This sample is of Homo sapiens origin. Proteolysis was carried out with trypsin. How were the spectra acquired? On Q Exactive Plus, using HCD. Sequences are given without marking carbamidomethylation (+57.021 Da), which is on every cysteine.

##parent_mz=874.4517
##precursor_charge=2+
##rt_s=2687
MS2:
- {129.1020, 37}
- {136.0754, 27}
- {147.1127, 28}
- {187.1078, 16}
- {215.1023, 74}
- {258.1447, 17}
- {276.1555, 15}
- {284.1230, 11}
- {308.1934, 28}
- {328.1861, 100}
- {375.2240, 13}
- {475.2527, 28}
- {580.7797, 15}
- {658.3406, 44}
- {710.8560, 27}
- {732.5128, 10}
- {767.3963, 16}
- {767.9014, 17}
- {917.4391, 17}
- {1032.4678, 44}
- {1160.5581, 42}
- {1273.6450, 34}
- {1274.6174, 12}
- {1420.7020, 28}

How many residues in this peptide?
Residue count: 15.

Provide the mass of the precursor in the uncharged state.
1746.889 Da, calculated as (m/z − 1.00728) × 2.

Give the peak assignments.
y1-18 129.1020
y1 147.1127
a2 187.1078
b2 215.1023
y2-18 258.1447
y2 276.1555
int. GPE 284.1230
b3 328.1861
y3 375.2240
b4 475.2527
y10^2 580.7797
y6 658.3406
y12^2 710.8560
y13^2 767.3963
y13^2 isotope 767.9014
y8 917.4391
y9 1032.4678
y10 1160.5581
y11 1273.6450
y12 1420.7020

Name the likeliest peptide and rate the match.
DVLFLKDCVGPEVEK [99%]

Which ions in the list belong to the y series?
y1, y2, y3, y6, y8, y9, y10, y11, y12 and y13.